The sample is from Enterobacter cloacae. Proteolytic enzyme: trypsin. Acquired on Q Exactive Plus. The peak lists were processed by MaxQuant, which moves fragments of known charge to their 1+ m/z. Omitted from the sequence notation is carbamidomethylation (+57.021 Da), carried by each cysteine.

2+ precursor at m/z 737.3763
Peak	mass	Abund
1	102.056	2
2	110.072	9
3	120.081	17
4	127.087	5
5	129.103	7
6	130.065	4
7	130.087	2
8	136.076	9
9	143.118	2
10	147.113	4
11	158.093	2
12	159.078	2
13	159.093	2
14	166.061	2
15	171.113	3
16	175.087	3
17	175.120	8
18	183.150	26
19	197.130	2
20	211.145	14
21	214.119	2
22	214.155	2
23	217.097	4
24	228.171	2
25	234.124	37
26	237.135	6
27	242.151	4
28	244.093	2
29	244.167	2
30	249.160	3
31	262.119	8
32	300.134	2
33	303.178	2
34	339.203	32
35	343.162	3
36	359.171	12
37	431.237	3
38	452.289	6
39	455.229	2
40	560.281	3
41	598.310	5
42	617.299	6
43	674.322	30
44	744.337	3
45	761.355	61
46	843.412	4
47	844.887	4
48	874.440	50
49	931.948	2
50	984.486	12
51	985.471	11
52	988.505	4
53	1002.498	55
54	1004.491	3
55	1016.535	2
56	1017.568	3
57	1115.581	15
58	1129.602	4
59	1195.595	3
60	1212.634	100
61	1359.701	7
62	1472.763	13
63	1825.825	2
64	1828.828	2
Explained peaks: [(102.056, "imm E"), (120.081, "imm F"), (158.093, "y1-NH3"), (175.120, "y1"), (183.150, "internal-PI-CO"), (211.145, "internal-PI"), (214.155, "internal-IQ-CO"), (234.124, "a2"), (242.151, "internal-IQ"), (244.093, "internal-GGE"), (262.119, "b2"), (303.178, "y2"), (339.203, "internal-PIQ"), (359.171, "b3"), (431.237, "y3"), (452.289, "internal-PIQL"), (455.229, "b4-NH3"), (560.281, "y4"), (598.310, "y11-NH3++"), (617.299, "y5"), (674.322, "y6"), (761.355, "y7"), (874.440, "y8"), (984.486, "y9-H2O"), (985.471, "y9-NH3"), (1002.498, "y9"), (1115.581, "y10"), (1212.634, "y11"), (1359.701, "y12")]
Putative IDs:
  NFPIQLSGGEQQR 0.99
PTMs: none | Chemical formula: C63H100N20O21 | Matched intensity: 81% | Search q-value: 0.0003 | Protein's organism: Enterobacter cloacae | Residues whose order the peaks leave open: none